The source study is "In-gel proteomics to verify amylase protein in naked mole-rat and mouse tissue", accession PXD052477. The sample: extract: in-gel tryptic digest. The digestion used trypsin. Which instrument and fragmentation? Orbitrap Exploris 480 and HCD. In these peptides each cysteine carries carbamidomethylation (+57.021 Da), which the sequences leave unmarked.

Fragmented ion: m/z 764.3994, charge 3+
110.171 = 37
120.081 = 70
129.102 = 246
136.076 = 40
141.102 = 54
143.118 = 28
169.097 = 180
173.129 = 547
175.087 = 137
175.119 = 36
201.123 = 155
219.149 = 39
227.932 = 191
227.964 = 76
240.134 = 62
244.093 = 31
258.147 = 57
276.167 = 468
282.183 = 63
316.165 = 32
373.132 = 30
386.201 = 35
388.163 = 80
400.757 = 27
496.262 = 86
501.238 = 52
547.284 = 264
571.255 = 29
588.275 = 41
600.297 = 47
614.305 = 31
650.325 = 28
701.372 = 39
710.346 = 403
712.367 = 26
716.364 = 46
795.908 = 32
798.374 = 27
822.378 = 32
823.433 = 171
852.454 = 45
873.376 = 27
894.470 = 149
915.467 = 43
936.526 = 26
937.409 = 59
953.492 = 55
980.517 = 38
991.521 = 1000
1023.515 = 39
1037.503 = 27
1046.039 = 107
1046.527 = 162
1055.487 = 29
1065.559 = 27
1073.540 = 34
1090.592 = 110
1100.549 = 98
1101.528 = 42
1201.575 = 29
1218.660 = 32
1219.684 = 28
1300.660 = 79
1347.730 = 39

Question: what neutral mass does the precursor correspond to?
2290.176 Da [(m/z − 1.00728) × 3].

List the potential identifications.
SLGQW(+15.99)LNEEKVPAIYGVDTR
Confidence in the match: very likely, 90%

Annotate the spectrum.
Y immonium: 136.076
int PA-CO: 141.102
int PA: 169.097
a(2): 173.129
y(1): 175.119
b(2): 201.123
b(3)-H2O: 240.134
int NE: 244.093
b(3): 258.147
y(2): 276.167
int PAI: 282.183
int W(+15.99)L: 316.165
b(4): 386.201
int GQW(+15.99): 388.163
y(9)²⁺: 496.262
y(5): 547.284
b(5)-NH3: 571.255
b(5): 588.275
y(6): 710.346
y(14)²⁺: 795.908
b(7)-NH3: 798.374
y(7): 823.433
y(15)²⁺: 852.454
y(8): 894.470
y(16)²⁺: 953.492
y(9): 991.521
y(18)-NH3²⁺: 1037.503
y(18)²⁺: 1046.039
b(9)-H2O: 1055.487
y(10): 1090.592
b(10): 1201.575
b(11): 1300.660
y(12): 1347.730

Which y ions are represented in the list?
y1, y2, y5, y6, y7, y8, y9, y10, y12, y14, y15, y16 and y18.

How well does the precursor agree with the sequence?
Theoretical m/z 764.3937; mass error +7.4 ppm.

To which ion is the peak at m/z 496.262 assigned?
The peak at m/z 496.262 is assigned to y(9)²⁺, which represents the last 9 residues (PAIYGVDTR), charge 2+.

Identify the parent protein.
Carbamoyl-phosphate synthase [ammonia], mitochondrial (CPS1, A0A0P6J923, Heterocephalus glaber), residues 149 to 168 (not unique: other genes encoding it, 1).